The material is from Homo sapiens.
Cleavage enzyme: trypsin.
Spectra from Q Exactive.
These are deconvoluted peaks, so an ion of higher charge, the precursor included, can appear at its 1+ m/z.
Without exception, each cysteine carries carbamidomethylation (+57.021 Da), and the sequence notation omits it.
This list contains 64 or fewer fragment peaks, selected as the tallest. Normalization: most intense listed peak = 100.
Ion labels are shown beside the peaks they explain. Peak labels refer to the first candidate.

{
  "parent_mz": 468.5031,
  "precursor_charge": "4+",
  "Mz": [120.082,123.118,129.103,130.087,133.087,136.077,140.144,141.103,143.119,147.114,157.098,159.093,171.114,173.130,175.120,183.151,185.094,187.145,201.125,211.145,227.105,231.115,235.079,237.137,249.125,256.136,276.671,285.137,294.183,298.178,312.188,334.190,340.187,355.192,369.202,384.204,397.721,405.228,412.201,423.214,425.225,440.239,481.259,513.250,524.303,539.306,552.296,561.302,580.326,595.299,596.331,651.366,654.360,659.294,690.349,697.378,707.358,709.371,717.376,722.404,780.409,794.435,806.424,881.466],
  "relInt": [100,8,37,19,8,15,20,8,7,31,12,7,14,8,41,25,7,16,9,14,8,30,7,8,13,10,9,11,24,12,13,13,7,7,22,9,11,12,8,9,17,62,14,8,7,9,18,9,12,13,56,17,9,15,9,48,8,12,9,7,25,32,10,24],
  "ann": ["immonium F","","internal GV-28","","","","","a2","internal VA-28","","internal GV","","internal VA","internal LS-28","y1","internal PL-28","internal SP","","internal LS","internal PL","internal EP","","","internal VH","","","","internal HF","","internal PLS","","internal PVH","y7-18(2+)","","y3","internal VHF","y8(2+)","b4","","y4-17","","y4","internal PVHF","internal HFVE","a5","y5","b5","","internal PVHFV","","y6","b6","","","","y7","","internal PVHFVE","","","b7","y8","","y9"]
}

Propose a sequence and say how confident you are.
APVHFVEPLSPTGVAGHR
Confidence: 99%
Close rivals: none close